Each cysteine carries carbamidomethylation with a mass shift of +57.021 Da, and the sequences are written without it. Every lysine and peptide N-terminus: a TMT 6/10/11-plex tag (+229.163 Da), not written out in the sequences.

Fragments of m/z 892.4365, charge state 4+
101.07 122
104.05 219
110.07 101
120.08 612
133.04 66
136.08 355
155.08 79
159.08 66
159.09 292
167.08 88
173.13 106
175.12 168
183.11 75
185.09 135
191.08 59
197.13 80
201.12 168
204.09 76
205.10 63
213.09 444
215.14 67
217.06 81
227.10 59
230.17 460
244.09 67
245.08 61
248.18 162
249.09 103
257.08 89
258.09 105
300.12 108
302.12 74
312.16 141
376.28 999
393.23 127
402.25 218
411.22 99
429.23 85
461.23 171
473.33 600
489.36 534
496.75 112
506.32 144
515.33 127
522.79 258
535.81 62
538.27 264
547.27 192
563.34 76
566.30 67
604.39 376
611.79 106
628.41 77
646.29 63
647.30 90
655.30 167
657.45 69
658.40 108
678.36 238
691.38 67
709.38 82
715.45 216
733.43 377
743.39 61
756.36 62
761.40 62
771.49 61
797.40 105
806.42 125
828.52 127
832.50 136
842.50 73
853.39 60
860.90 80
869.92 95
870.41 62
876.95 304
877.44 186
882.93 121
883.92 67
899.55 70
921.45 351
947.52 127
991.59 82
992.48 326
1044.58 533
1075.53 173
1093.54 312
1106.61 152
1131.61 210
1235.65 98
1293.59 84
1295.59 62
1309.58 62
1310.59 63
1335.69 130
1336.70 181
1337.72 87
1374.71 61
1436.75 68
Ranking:
* YLGDQDATM(ox)SILDISMMTGFSPDVEDLK (tentative, 45%)
* YLGDQDATMSILDISM(ox)MTGFSPDVEDLK (doubtful, 25%)
* YLGDQDATMSILDISMM(ox)TGFSPDVEDLK (doubtful, 25%)
Protein: Complement C3 (C3, Q2UVX4) | Protein positions: 1391-1418
Fragment ions for the first candidate: 376.28 (y1); 489.36 (y2); 604.39 (y3); 733.43 (y4); 832.50 (y5); 947.52 (y6); 1044.58 (y7); 522.79 (y7++); 1131.61 (y8); 566.30 (y8++); 1335.69 (y10); 1436.75 (y11); 393.23 (b1); 506.32 (b2); 563.34 (b3); 678.36 (b4); 806.42 (b5); 921.45 (b6); 992.48 (b7); 1093.54 (b8); 1075.53 (b8-H2O); 1309.58 (b10-H2O); 1310.59 (b10-NH3); 159.08 (TG internal); 167.08 (SP-H2O internal); 173.13 (SI-CO internal); 183.11 (SI-H2O internal); 185.09 (SP internal); 201.12 (SI internal); 205.10 (GF internal); 213.09 (PD internal); 244.09 (DQ internal); 245.08 (ED internal); 249.09 (TM(ox) internal); 300.12 (SPD internal); 312.16 (PDV internal); 429.23 (SILD internal); 101.07 (immonium Q); 104.05 (immonium M); 120.08 (immonium F); 136.08 (immonium Y); 230.17 (cleaved tag); 1336.70 (y10 isotope)

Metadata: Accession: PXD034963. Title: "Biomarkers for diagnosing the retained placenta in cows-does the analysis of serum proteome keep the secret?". Taxonomy: Bos taurus. Serum proteins (35 µg) reduced with DTT, alkylated with iodoacetamide, acetone-precipitated, trypsin-digested, TMT sixplex labelled with pooled internal standard; nanoLC on C18 50 cm column, 120 min gradient, Q Exactive DDA. Protease used: trypsin. Instrument used: Q Exactive.